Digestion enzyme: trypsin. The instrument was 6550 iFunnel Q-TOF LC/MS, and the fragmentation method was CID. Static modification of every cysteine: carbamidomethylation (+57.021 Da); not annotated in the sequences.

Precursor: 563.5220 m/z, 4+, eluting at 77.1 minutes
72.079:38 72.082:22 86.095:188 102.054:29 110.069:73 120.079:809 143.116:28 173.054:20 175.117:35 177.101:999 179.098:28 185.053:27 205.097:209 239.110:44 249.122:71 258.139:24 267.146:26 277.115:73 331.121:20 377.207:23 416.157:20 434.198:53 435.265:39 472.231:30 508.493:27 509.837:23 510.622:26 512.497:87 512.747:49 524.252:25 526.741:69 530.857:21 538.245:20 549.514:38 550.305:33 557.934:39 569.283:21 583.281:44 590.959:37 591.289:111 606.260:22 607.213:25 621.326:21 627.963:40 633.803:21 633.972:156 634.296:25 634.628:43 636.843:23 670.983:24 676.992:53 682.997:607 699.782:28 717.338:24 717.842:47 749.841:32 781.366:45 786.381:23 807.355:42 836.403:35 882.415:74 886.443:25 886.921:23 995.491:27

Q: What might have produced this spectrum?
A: GFFEVTHDVSHLTCADFLR
Confidence: 99%

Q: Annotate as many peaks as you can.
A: Imm-V (72.082); Imm-L/I (86.095); Imm-E (102.054); Imm-H (110.069); Imm-F (120.079); y1 (175.117); a2 (177.101); b2 (205.097); y3 (435.265); y17^4 (512.497); y17^4 isotope (512.747); y13^3 (524.252); y4 (550.305); y14^3 (557.934); y15^3 (590.959); b16^3 (606.260); y5 (621.326); y16^3 (633.972); y17^3 (682.997); y12^2 (717.338); y6 (781.366); y14^2 (836.403); y7 (882.415); y8 (995.491)